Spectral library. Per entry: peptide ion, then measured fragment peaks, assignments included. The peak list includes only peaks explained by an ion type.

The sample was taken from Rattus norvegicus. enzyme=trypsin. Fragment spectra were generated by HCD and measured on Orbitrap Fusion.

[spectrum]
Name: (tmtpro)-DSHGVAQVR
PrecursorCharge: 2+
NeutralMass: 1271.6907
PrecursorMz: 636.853
No.	Peak m/z	RelativeIntensity %	label
1	158.092	6	y1-17
2	175.119	31	y1
3	257.161	6	y2-17
4	282.119	5	internal SHG
5	305.214	7	tag ion
6	351.180	30	b4^2+
7	400.714	18	b5^2+
8	420.241	25	b1
9	436.233	19	b6^2+
10	473.283	8	y4
11	500.262	26	b7^2+
12	507.272	5	b2
13	627.847	7	precursor-18^2+
14	628.339	9	precursor-17^2+
15	629.372	12	y6
16	701.353	10	b4
17	766.431	10	y7
18	800.422	9	b5
19	853.463	100	y8
20	871.459	6	b6
Confidence in the match: very high

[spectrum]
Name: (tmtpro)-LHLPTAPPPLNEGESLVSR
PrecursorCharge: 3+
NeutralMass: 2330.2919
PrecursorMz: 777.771
No.	Peak m/z	RelativeIntensity %	label
1	167.118	6	internal PP-28
2	175.119	9	y1
3	195.113	6	internal PP
4	278.182	52	b2^2+
5	305.214	9	tag ion
6	334.724	32	b3^2+
7	390.304	10	a1
8	418.299	49	b1
9	424.769	27	b5-18^2+
10	433.775	12	b5^2+
11	460.288	13	b6-18^2+
12	469.293	6	b6^2+
13	527.362	19	a2
14	555.357	100	b2
15	561.335	10	y5
16	600.814	13	y11^2+
17	640.446	20	a3
18	649.341	75	y12^2+
19	668.441	72	b3
20	697.867	16	y13^2+
21	698.369	23	y13^2+ 13C
22	747.400	20	y7
23	866.542	8	b5
24	876.441	7	y8
25	937.579	8	b6
26	990.485	17	y9
27	1103.568	9	y10
28	1200.621	37	y11
29	1297.674	27	y12
30	1298.678	30	y12 13C
31	1394.727	21	y13
32	1395.730	29	y13 13C
Confidence in the match: very high

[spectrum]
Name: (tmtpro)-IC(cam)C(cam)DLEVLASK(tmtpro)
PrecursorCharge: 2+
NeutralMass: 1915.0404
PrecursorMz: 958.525
No.	Peak m/z	RelativeIntensity %	label
1	305.214	63	tag ion
2	390.303	53	a1
3	418.298	90	b1
4	436.095	17	internal C(cam)C(cam)D
5	451.320	52	y1
6	518.190	7	internal C(cam)DLE
7	538.352	83	y2
8	549.179	12	internal C(cam)C(cam)DL
9	550.334	9	a2
10	578.329	21	b2
11	609.389	71	y3
12	722.473	55	y4
13	738.360	12	b3
14	821.541	28	y5
15	853.386	76	b4
16	950.583	15	y6
17	966.471	36	b5
18	1063.667	20	y7
19	1067.518	15	a6
20	1095.512	100	b6
21	1194.581	65	b7
22	1307.667	35	b8
23	1378.701	21	b9
24	1498.756	12	y10
Confidence in the match: very high